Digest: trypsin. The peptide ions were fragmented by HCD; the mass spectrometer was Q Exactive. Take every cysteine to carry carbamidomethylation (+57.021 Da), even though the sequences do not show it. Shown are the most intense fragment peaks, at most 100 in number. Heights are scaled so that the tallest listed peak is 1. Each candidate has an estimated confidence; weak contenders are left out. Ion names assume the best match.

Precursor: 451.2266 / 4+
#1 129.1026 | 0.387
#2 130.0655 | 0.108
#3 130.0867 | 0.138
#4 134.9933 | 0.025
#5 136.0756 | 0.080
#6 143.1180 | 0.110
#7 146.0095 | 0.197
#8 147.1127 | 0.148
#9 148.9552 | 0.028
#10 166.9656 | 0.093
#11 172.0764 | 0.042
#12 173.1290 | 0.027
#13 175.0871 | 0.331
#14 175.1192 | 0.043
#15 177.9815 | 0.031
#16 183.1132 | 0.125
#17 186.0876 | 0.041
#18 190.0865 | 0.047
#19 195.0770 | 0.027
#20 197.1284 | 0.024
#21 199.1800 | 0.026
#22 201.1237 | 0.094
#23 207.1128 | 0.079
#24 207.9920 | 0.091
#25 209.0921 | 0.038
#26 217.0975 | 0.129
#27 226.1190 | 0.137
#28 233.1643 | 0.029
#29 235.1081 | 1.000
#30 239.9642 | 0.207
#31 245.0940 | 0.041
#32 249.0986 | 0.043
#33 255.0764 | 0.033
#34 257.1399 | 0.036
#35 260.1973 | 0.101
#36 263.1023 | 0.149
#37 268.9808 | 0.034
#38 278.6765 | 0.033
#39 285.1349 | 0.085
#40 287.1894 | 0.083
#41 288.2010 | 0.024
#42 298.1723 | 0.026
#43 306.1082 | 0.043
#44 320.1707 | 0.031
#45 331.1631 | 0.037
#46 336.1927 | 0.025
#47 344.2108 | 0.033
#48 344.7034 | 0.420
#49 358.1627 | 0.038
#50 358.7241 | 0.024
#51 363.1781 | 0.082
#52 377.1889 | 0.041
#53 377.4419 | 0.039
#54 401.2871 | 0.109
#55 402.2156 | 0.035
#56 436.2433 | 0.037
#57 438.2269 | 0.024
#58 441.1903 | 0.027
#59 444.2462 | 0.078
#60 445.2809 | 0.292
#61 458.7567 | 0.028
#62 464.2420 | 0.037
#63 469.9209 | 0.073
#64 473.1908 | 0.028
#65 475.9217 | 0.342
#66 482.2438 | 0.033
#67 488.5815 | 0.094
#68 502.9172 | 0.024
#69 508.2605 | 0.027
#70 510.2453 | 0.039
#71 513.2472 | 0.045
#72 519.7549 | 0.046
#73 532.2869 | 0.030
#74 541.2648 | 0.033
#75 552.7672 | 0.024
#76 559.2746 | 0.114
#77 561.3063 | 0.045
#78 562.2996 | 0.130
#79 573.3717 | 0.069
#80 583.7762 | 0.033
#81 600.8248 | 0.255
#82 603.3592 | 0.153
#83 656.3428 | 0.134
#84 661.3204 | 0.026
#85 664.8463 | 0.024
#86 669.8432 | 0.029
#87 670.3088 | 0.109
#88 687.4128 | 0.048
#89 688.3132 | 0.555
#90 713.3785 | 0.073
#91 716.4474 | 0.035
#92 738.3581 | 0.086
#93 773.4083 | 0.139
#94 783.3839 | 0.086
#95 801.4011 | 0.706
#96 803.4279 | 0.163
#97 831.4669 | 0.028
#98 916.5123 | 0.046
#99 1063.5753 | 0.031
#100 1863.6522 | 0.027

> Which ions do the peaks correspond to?
129.10: y(1)-H2O; 130.09: y(1)-NH3; 147.11: y(1); 235.11: a(2); 245.09: b(2)-H2O; 260.20: y(2); 263.10: b(2); 278.68: y(5)-NH3^2; 287.19: y(5)^2; 336.19: y(6)-NH3^2; 344.70: y(6)^2; 363.18: PQH internal; 402.22: y(7)^2; 445.28: y(4); 458.76: y(8)^2; 475.92: y(12)^3; 510.25: PQHF internal; 513.25: HFLD internal; 532.29: y(9)^2; 573.37: y(5); 600.82: y(10)^2; 656.34: y(11)-NH3^2; 664.85: y(11)^2; 670.31: b(11)-H2O^2; 713.38: y(12)^2; 738.36: PQHFLD internal; 803.43: y(7); 916.51: y(8); 1063.58: y(9)

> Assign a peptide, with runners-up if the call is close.
DFNPQHFLDDKGQLK - 99%

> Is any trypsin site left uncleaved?
1, namely after K11.

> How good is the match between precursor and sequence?
We calculate m/z 451.2272, so the error is -1.2 ppm.

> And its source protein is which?
Cytochrome P450 2A12 (Cyp2a12, P56593), residues 408 to 422; number of other genes with the same peptide: 1.

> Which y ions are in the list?
y1, y2, y4, y5, y6, y7, y8, y9, y10, y11 and y12.